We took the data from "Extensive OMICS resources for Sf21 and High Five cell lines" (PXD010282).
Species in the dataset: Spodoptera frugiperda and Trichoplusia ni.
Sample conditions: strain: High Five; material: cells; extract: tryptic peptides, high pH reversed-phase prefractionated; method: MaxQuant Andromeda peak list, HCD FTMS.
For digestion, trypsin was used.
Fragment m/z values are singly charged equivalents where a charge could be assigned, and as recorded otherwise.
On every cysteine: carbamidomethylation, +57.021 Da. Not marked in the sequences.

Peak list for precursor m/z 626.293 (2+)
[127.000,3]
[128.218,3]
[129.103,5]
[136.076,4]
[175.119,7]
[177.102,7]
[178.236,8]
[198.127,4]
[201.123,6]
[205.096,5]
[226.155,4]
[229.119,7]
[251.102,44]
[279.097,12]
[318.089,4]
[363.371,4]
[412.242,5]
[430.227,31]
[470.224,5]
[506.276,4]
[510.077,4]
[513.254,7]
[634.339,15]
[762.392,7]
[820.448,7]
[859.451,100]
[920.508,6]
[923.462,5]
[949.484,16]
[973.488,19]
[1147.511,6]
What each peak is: 175.119 y1 +R; 506.276 y4 +MSL; 634.339 y5 +Q; 762.392 y6 +Q; 859.451 y7 +P; 430.227 y7^2+; 973.488 y8 +N; 279.097 b2 +DY; 251.102 a2; 201.123 internal SL; 136.076 imm(Y)
Proposed peptide: DYNPQQMSLR (confidence 60%); DYNPQQMSIR (confidence 40%)